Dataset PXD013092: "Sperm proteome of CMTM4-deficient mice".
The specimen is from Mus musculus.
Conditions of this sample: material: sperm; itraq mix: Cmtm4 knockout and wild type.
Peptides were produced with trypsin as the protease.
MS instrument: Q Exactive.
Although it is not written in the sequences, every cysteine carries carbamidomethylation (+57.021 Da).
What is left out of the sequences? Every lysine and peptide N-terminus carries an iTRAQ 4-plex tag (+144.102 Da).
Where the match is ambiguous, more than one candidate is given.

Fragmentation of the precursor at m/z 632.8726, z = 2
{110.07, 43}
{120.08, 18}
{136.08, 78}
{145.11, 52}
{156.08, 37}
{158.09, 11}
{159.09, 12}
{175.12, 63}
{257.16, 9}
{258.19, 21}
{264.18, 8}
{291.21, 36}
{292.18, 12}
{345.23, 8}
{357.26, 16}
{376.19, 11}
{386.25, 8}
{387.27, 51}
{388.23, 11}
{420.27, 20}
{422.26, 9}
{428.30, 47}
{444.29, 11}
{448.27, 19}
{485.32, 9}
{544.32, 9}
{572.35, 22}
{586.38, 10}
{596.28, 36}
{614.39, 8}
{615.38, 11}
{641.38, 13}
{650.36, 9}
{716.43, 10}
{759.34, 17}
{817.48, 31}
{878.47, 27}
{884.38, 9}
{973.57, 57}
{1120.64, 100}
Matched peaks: y1 175.12; intact tag 145.11; y3 387.27; y7 817.48; imm(F) 120.08; b1 292.18; y1-NH3 158.09; y5 615.38; y6 716.43; a1 264.18
Putative peptide: FRTTDIVIR (prob. 0.85); else another sequence or form (prob. 0.15)
Monoisotopic mass: 1263.7421 Da | Precursor mass error: -9.1 ppm | Cleavages seen: 6 of 8